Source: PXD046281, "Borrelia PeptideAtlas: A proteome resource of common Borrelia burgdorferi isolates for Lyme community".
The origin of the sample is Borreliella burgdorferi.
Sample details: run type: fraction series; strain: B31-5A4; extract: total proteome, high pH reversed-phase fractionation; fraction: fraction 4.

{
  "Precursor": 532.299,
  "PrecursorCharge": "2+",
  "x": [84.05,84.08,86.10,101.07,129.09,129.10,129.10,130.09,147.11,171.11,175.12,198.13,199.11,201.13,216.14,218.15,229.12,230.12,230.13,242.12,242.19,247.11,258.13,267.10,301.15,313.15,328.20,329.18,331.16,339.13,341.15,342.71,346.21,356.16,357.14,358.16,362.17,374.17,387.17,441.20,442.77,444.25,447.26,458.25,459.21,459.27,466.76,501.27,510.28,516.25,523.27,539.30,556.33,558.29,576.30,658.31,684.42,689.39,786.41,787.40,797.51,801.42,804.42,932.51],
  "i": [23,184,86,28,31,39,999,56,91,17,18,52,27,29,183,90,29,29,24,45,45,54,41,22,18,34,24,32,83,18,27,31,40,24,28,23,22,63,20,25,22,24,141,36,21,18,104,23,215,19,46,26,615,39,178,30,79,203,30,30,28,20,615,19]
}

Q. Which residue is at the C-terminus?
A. Leucine or isoleucine (L/I).

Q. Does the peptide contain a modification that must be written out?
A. Yes. Present: acetylation on the N-terminus and deamidation on N6.

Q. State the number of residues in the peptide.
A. Its length is 8 residues.

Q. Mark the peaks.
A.
84.05	imm. E-H2O
84.08	imm. K-NH3
86.10	imm. L/I
242.19	y2-H2O
358.16	internal ELN(deam)
447.26	b3
458.25	b7-NH3 2+
466.76	b7 2+
558.29	b4-H2O
576.30	b4
689.39	b5
786.41	b6-H2O
787.40	b6-NH3
804.42	b6
932.51	b7

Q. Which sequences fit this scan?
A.
1. (ac)-LKYELN(deam)KI: 90%